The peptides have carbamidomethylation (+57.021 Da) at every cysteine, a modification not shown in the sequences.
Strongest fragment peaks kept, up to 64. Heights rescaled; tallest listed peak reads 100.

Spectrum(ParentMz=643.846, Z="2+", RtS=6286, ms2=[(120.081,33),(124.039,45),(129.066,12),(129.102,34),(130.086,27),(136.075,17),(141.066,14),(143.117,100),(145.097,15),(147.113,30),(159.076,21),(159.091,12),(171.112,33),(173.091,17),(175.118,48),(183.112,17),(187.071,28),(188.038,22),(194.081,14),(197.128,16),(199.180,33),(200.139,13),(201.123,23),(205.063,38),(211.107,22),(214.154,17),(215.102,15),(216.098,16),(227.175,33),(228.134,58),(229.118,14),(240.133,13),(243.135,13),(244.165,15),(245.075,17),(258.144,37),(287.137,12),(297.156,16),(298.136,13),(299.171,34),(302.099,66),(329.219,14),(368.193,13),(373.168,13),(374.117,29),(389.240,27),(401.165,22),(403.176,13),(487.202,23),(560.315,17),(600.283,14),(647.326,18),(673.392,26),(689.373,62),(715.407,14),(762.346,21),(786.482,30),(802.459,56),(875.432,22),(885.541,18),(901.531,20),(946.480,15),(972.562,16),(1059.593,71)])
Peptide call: GLQLLDEELEK
P(correct): 99%
Molecular formula: C56H95N13O21
Calculated mass: 1285.6765 Da
Bond coverage: 7 of 10
Peak labels: y1-H2O at 129.102, y1-NH3 at 130.086, a2 at 143.117, y1 at 147.113, b2 at 171.112, y2-H2O at 258.144, b3 at 299.171, y6-NH3²⁺ at 373.168, internal-DEE at 374.117, y3 at 389.240, internal-LDEE at 487.202, y5 at 647.326, y6 at 762.346, y7 at 875.432
Looks chimeric with: VQSAVLGLVNMR (2+), giving y1 at 175.118, b2 at 228.134, y6 at 689.373, y7 at 802.459, y8 at 901.531, y9 at 972.562, y10 at 1059.593

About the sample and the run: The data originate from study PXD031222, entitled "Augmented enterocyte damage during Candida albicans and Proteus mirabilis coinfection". The study's record names Candida albicans and Proteus mirabilis HI4320. The digest was prepared with trypsin. Spectra were acquired on Q Exactive HF.